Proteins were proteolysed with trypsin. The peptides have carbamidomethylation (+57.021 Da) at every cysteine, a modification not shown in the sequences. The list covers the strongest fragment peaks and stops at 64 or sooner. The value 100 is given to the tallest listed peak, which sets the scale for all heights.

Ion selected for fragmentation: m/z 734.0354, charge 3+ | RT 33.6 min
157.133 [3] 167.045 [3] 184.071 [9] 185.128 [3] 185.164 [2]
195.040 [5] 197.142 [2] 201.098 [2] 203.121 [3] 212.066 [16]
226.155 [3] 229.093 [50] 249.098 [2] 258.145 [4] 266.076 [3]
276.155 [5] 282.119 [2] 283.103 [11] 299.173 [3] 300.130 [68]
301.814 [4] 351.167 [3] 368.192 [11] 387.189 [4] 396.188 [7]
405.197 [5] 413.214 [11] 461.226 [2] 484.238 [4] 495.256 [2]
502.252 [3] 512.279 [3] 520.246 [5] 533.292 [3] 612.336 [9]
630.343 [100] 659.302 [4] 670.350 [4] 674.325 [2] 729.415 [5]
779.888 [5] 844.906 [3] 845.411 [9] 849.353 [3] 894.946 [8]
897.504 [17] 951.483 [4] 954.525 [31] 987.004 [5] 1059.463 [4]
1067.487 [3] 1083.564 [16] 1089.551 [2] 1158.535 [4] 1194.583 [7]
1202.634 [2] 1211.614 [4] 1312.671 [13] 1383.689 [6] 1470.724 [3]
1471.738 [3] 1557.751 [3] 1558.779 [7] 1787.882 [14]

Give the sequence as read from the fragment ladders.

The neutral mass calculated from the precursor m/z 734.0354 and charge 3+ is 2199.084 Da.

With water plus a proton (19.018) as the starting point, the y ladder from the C-terminus reads:
y2 276.155: +257.137 = tentatively E + K, or R + T, order unknown
y3 405.197: +129.042 = E
y4 533.292: +128.095 = K
y5 630.343: +97.051 = P
y6 729.415: +99.072 = V
y8 897.504: +168.089 = tentatively A + P, order unknown
y9 954.525: +57.021 = G
y10 1083.564: +129.039 = E
y11 1211.614: +128.050 = Q
y12 1312.671: +101.057 = T
y14 1470.724: +158.053 = tentatively A + S, or G + T, order unknown
y? 1787.882: +317.158 = a stretch that the mass alone does not identify
Final y -> MH+: 412.21 = a stretch that the mass alone does not identify

The b series is read from the N-terminus and starts from a proton (1.007):
b2 229.093: +228.086 = tentatively M + P, or N + N, order unknown
b3 300.130: +71.037 = A
b4 413.214: +113.084 = L/I
b5 512.279: +99.065 = V

Given the precursor mass, the b ion at 512.279 and the y ion at 1470.724 break bonds that are 218.10 apart: tentatively A + F, order unknown

Putting the steps together: <228.086>ALV<218.10><158.053>TQEG<168.089>VPKE<257.137>. This is not a full sequence. Read L as L or I.

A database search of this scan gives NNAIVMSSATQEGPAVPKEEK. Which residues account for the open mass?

Gap 228.086 -> NN (228.086)
Gap 218.10 -> MS (218.073)
Gap 158.053 -> SA (158.069)
Gap 168.089 -> PA (168.090)
Gap 257.137 -> EK (257.138)
Total: 2199.084 Da calculated, 2199.084 Da from the precursor.

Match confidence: firm
Peak labels:
* 157.133 = internal AI-CO
* 185.128 = internal AI
* 201.098 = a2
* 212.066 = b2-NH3
* 226.155 = internal PK
* 229.093 = b2
* 258.145 = y2-H2O
* 276.155 = y2
* 282.119 = b3-H2O
* 283.103 = b3-NH3
* 299.173 = internal NAI
* 300.130 = b3
* 387.189 = y3-H2O
* 396.188 = b4-NH3
* 405.197 = y3
* 413.214 = b4
* 484.238 = internal PKEE
* 495.256 = b5-NH3
* 512.279 = b5
* 533.292 = y4
* 612.336 = y5-H2O
* 630.343 = y5
* 729.415 = y6
* 844.906 = y16++
* 897.504 = y8
* 954.525 = y9
* 1083.564 = y10
* 1194.583 = y11-NH3
* 1211.614 = y11
* 1312.671 = y12
* 1470.724 = y14
* 1471.738 = y14 isotope
* 1787.882 = y17